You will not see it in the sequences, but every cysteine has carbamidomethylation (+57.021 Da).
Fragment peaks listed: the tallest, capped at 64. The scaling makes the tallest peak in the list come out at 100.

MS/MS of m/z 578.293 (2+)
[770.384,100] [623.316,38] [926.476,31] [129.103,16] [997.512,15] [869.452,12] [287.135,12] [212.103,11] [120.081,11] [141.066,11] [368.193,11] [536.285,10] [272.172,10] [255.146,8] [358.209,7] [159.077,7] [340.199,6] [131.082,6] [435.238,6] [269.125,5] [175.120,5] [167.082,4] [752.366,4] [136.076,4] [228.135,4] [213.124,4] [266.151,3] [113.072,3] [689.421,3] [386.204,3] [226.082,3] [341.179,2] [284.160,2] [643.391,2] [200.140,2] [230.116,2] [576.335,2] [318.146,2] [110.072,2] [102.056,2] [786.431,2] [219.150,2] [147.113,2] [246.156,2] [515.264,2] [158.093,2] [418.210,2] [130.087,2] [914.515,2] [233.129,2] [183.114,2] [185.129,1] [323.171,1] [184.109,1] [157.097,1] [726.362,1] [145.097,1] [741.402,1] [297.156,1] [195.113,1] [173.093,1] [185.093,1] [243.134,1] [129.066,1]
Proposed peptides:
1) GTAGVFSTYPR (high, 99%)
Molecular formula: C52H78N14O16; Share of listed intensity explained: 83%; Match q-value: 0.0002; Observed mass: 1154.571 Da; Order not shown by the fragments: G1-T2
Explained peaks: 120.081 is imm F, 129.066 is AG internal, 129.103 is GV-28 internal, 131.082 is a2, 136.076 is imm Y, 141.066 is b2-18, 145.097 is TA-28 internal, 157.097 is GV internal, 158.093 is y1-17, 159.077 is b2, 173.093 is TA internal, 175.120 is y1, 212.103 is b3-18, 228.135 is AGV internal, 230.116 is b3, 255.146 is y2-17, 269.125 is b4-18, 272.172 is y2, 287.135 is b4, 358.209 is a5, 368.193 is b5-18, 386.204 is b5, 418.210 is y3-17, 435.238 is y3, 515.264 is b6-18, 536.285 is y4, 623.316 is y5, 770.384 is y6, 869.452 is y7, 926.476 is y8, 997.512 is y9

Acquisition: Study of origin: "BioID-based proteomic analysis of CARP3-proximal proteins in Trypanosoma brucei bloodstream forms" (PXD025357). Organism of origin: Trypanosoma brucei. Protein digestion was performed with trypsin. MS/MS acquired on Q Exactive. Charge deconvolution was applied to those fragments whose charge was readable.